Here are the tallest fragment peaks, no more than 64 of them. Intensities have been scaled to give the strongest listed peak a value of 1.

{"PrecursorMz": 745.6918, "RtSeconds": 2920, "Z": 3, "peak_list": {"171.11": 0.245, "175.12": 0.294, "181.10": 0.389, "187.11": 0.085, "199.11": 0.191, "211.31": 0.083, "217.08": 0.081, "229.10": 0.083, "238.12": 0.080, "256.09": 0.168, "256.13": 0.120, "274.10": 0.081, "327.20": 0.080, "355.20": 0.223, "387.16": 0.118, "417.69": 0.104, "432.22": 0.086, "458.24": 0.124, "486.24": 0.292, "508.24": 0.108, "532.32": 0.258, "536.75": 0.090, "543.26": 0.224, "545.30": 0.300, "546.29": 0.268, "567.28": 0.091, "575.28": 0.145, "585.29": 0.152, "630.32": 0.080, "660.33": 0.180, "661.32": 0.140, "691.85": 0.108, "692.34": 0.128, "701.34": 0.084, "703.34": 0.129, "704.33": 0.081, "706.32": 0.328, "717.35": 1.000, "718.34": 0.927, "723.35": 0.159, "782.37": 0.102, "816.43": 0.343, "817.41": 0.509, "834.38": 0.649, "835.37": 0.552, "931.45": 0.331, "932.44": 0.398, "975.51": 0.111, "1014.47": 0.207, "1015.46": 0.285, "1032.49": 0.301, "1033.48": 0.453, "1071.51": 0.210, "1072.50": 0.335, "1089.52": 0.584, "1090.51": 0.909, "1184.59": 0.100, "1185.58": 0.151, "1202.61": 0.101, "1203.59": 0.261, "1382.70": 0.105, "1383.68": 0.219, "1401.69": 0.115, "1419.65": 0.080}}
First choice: unassigned
Neutral mass: 2234.054 Da

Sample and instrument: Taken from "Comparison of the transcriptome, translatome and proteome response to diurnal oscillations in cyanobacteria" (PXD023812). The sample was obtained from Synechocystis sp. PCC 6803 substr. GT-I. Experimental condition: strain: PCC 6803 substrain GT-I; material: cells; medium: BG-11; setting: turbidostat photobioreactor, artificial day-night light regime, 7% CO2. Proteins were proteolysed with trypsin. Data were collected with HCD fragmentation on Q Exactive HF.